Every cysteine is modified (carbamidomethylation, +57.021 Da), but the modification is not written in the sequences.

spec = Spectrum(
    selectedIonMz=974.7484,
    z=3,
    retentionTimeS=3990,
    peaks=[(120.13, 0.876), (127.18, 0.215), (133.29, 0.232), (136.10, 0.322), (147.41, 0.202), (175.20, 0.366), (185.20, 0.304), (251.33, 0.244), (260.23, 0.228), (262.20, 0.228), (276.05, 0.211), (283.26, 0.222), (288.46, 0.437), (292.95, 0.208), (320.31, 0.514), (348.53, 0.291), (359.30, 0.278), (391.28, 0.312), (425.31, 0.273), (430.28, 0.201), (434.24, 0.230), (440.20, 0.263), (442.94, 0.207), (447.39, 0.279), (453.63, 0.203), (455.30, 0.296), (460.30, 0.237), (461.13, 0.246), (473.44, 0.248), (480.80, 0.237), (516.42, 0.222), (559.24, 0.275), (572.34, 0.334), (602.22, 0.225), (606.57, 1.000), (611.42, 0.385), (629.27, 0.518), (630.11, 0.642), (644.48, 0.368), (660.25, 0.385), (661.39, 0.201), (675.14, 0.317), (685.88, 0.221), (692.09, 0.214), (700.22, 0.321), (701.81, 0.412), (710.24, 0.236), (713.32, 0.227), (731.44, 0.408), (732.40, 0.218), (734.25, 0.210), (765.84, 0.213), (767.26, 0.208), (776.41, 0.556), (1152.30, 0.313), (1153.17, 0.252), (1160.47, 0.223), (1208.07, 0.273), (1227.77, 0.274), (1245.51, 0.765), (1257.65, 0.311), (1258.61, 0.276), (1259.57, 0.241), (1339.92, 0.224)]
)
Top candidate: GDFNGQM(ox)YETTEDCPSIMEQFHLR with an M+1 precursor - 85%; alternatively another sequence or form - 15%
Mods: oxidation on M7 | Monoisotopic mass: 2920.2102 Da | Matched intensity: 30% | Bond coverage: 12 of 23 | Protein: Gamma-crystallin S (Crygs, O35486) | Order not shown by the fragments: G1-F3, G5-Q6, M7-E12, D13-C14, S16-I17, M18-E19
Matched peaks: 175.20 [y1], 288.46 [y2], 425.31 [y3], 572.34 [y4], 700.22 [y5], 480.80 [y7++], 1160.47 [y9], 1257.65 [y10], 629.27 [y10++], 767.26 [y12++], 1152.30 [y18++], 320.31 [b3], 434.24 [b4], 602.22 [b6-NH3], 120.13 [F immonium], 136.10 [Y immonium], 1258.61 [y10 M+1]

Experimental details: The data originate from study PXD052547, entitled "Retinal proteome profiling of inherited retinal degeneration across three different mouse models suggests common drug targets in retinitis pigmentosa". The sample is from Mus musculus. Recorded for this sample: material: retina; genotype: RhoP23H/WT heterozygous; health: retinitis pigmentosa model (autosomal dominant). Digestion protease: trypsin. The measurements used Orbitrap Fusion Lumos as the mass spectrometer and HCD for fragmentation. The fragment scans are low resolution (about ±0.5 m/z).